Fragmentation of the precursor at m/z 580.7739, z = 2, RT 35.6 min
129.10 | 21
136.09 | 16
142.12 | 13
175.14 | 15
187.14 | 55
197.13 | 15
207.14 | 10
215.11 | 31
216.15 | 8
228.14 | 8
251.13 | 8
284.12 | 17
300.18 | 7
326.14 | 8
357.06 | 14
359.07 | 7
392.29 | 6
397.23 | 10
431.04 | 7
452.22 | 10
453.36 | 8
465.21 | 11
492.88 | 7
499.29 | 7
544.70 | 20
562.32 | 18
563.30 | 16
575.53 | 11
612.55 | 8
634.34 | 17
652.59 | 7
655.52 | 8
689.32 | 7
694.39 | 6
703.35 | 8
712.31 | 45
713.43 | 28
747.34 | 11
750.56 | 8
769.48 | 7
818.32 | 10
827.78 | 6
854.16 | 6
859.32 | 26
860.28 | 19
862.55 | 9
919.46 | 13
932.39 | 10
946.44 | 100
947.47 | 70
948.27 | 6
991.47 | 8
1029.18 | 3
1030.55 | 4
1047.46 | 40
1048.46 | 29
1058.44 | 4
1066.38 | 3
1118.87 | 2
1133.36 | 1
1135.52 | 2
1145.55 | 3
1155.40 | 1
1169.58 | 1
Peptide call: ITSFMENYR
Reliability: confident, 99%
Competing matches: n/a
Calculated mass: 1159.5332 Da | Share of listed intensity explained: 54% | Bond coverage: 6 of 8 | Source protein: Apolipoprotein B-100 (Apob, E9Q414) | Position in protein: 2141-2149 | Neutral mass: 1159.533 Da | Residues the ladder does not order: M5-E6, N7-Y8
Peak assignments: 175.14 is y1; 452.22 is y3; 712.31 is y5; 859.32 is y6; 946.44 is y7; 1047.46 is y8; 215.11 is b2; 694.39 is y5-H2O; 1030.55 is y8-NH3; 197.13 is b2-H2O; 284.12 is b3-H2O; 562.32 is b5-H2O; 187.14 is a2; 136.09 is Y immonium; 947.47 is y7 iso1; 1048.46 is y8 iso1

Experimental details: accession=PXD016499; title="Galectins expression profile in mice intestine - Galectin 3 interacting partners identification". Species sampled: Mus musculus. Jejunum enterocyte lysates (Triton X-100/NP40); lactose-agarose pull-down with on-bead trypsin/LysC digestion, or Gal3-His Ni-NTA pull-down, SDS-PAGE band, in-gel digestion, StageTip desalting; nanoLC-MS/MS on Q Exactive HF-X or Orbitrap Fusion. Sample details: strain: C57BL/6; material: jejunum enterocytes. Enzyme used for proteolysis: trypsin. Tandem mass spectra were obtained by HCD. The fragment scans are low resolution (about ±0.5 m/z).